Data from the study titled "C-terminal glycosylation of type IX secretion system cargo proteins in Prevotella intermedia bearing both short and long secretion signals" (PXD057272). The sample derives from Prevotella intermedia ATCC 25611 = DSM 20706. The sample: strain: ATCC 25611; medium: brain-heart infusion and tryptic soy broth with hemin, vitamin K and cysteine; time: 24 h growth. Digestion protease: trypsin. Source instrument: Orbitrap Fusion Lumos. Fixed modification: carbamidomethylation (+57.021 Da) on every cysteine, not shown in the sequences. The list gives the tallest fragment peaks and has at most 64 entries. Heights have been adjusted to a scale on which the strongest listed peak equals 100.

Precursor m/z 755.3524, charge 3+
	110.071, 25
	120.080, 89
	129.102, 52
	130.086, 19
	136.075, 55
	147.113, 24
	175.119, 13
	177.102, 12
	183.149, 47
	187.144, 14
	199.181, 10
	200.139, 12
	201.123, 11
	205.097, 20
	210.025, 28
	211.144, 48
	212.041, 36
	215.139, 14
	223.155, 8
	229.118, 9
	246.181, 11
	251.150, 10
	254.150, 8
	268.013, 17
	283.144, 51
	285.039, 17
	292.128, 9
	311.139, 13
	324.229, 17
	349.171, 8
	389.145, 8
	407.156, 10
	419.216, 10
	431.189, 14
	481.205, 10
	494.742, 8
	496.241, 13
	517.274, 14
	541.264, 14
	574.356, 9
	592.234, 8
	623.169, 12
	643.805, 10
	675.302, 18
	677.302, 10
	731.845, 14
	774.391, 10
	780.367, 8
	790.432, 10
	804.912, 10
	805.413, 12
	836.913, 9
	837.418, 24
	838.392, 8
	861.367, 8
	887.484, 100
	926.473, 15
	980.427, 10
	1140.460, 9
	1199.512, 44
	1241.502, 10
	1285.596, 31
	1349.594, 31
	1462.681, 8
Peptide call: FGSDGQPILPTSHM[Oxidation]FHFSDK (confidence 99%)
Modified residues: oxidation on M14 | Chemical formula: C102H146N26O31S | Error: -0.6 ppm | Explained intensity: 37% | Observed mass: 2263.035 Da | Order not shown by the fragments: F1-G2, G5-Q6, P7-I8, P10-M14, F15-H16, S18-D19
Annotation: 147.113 (y1), 349.171 (y3), 496.241 (y4), 780.367 (y6), 1349.594 (y11), 675.302 (y11^2+), 1462.681 (y12), 731.845 (y12^2+), 836.913 (y14^2+), 205.097 (b2), 292.128 (b3), 407.156 (b4), 592.234 (b6), 129.102 (y1-18), 130.086 (y1-17), 1285.596 (y11-64), 804.912 (y14-64^2+), 389.145 (b4-18), 177.102 (a2), 324.229 (internal PIL), 110.071 (Imm-H), 120.080 (Imm-F), 805.413 (y14-64^2+ M+1)